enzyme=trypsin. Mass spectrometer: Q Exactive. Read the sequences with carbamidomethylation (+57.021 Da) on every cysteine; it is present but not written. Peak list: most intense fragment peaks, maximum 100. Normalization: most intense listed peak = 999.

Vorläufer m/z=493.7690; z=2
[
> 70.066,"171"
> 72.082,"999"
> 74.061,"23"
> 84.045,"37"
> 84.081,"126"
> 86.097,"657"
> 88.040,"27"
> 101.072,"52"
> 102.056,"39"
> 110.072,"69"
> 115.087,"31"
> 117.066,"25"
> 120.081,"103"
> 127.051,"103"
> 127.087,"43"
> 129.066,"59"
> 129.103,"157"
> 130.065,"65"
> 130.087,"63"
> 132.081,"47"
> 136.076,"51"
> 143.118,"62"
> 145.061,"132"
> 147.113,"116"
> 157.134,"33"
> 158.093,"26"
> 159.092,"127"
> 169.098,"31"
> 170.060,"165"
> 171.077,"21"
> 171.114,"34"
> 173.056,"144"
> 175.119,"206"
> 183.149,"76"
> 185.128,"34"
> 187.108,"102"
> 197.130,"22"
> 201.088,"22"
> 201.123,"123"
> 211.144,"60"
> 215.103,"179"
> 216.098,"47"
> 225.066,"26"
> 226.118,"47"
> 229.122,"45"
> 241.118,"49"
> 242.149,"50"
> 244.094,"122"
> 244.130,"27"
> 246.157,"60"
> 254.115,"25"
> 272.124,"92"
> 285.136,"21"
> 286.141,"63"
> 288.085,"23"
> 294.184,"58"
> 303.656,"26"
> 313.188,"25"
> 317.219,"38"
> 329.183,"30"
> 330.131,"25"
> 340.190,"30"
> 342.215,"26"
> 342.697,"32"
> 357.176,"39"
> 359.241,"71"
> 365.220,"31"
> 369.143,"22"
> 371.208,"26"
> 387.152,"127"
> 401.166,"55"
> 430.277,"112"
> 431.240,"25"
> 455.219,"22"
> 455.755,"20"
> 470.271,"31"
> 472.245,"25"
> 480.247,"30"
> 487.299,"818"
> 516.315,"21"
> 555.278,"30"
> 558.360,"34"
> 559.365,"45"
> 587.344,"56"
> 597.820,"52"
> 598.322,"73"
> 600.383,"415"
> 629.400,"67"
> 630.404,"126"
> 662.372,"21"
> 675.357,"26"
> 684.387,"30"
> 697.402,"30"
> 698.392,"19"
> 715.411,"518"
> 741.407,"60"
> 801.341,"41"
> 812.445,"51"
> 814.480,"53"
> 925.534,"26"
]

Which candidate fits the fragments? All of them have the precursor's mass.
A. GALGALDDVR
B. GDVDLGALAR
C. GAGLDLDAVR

B, i.e. GDVDLGALAR. Compare the matched b and y ions: 4 for A, 11 for B and 2 for C.

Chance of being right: 0.99
Fragment matches: {"175.119": "y1", "246.157": "y2", "359.241": "y3", "430.277": "y4", "487.299": "y5", "600.383": "y6", "715.411": "y7", "814.480": "y8", "173.056": "b2", "272.124": "b3", "387.152": "b4", "158.093": "y1-17", "342.215": "y3-17", "470.271": "y5-17", "697.402": "y7-18", "254.115": "b3-18", "369.143": "b4-18", "145.061": "a2", "244.130": "a3", "143.118": "internal LG-28", "157.134": "internal AL-28", "171.114": "internal LG", "185.128": "internal AL", "187.108": "internal DV-28", "215.103": "internal DV", "242.149": "internal LGA", "286.141": "internal DLG", "313.188": "internal GALA", "330.131": "internal DVD", "72.082": "imm V", "86.097": "imm L/I", "88.040": "imm D"}
Probable second peptide in the scan: AGDIAAAVGLK (2+), giving b2 129.066, y1 147.113, b3 244.094, y3 317.219, b4 357.176, y6 558.360, y7 629.400